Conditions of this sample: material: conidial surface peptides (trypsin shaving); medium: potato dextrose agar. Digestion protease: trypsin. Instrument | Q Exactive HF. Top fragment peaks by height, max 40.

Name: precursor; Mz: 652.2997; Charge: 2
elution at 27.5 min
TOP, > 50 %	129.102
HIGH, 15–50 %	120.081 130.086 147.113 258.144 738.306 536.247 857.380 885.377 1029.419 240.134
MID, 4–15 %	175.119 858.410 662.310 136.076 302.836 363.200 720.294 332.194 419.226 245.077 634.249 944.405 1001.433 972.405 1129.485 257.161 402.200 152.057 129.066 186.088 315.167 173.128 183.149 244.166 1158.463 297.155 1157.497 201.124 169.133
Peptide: RTYDDSFSGQK
Match confidence: 0.99
Molecular formula: C55H82N16O21 | Theoretical neutral mass: 1302.5840 Da | Mass error: +0.6 ppm | Matched intensity: 74% | Cleavages seen: 6 of 10 | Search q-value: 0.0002 | Precursor neutral mass: 1302.585 Da | Order not shown by the fragments: R1-D4, D5-S6
Explained peaks: imm(F) at 120.081, y1-H2O at 129.102, y1-NH3 at 130.086, imm(Y) at 136.076, y1 at 147.113, int GQ at 186.088, y2-H2O at 257.161, y2-NH3 at 258.144, y3-NH3 at 315.167, y3 at 332.194, y4-NH3 at 402.200, y4 at 419.226, b4 at 536.247, b5-NH3 at 634.249, b6-H2O at 720.294, b6 at 738.306, a7 at 857.380, b7 at 885.377, b8 at 972.405, a9 at 1001.433, b9 at 1029.419, y10-H2O at 1129.485, b10 at 1157.497